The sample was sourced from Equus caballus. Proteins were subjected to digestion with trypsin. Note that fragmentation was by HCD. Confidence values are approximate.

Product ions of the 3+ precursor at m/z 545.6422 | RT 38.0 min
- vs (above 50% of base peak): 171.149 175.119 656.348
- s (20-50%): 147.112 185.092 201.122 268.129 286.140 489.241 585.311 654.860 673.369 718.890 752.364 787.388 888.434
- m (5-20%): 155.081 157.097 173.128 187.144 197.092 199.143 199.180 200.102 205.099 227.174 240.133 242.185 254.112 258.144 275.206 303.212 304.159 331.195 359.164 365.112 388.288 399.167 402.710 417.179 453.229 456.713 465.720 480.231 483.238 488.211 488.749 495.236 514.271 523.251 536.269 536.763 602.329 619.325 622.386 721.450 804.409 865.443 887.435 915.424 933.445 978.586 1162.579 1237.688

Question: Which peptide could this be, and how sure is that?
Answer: VVGAAGSDEKVAYLKK, 99%

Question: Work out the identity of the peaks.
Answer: 171.149 a2, 718.890 y14 2+, 654.860 y12 2+, 147.112 y1, 199.143 b2, 275.206 y2, 388.288 y3, 1237.688 y11, 978.586 y8, 721.450 y6, 200.102 GAA internal, 622.386 y5

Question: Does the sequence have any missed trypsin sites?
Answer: The missed-cleavage count is 2, with no cut after K10 and K15.

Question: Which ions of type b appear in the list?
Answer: b2.